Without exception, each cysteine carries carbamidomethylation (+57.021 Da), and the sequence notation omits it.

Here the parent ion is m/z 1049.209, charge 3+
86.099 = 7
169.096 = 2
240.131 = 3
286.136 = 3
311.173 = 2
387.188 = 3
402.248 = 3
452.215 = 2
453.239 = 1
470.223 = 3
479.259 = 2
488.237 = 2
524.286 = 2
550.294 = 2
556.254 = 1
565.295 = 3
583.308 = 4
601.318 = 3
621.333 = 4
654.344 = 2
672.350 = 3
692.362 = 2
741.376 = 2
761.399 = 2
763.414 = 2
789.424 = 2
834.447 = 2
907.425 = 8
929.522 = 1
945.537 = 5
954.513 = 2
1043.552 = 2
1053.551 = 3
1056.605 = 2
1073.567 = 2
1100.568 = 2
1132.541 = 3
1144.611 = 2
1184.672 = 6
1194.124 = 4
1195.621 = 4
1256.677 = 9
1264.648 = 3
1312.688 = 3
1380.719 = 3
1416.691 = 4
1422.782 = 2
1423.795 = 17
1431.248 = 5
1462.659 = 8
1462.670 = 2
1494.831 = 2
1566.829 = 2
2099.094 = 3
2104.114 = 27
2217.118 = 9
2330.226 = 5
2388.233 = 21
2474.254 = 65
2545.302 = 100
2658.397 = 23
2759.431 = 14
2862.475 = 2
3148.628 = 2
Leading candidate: DGITTLASGLQFEVLTAGDGAKPTREDQVR
Probability: 90%
Close rivals: -
Modifications: none | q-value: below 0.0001 | Observed mass: 3144.605 Da
Assignments: 402.248 y3, 1256.677 y11, 2217.118 y20, 2330.226 y21, 1194.124 y22++, 2474.254 y23, 2545.302 y24, 2658.397 y25, 2759.431 y26, 286.136 b3, 387.188 b4, 488.237 b5, 601.318 b6, 672.350 b7, 1073.567 b22++, 1100.568 y20-NH3++, 1264.648 y24-NH3++, 470.223 b5-H2O, 583.308 b6-H2O, 654.344 b7-H2O, 741.376 b8-H2O, 1043.552 parent-NH3+++, 86.099 imm(L/I)

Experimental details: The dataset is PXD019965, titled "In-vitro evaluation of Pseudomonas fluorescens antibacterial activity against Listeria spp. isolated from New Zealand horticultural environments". The biological material was derived from Pseudomonas fluorescens. Pseudomonas fluorescens isolates from an apple packhouse that inhibit Listeria on solid media were profiled by whole-cell lysate proteomics to compare secretion system proteins, especially the type VI secretion system, among strains. Four strains were analysed. Conditions of this sample: material: cells; medium: BHI broth; time: 24 h growth; extract: whole-cell lysate, tryptic digest. The sample was digested using trypsin. Tandem mass spectra were obtained on TripleTOF 6600.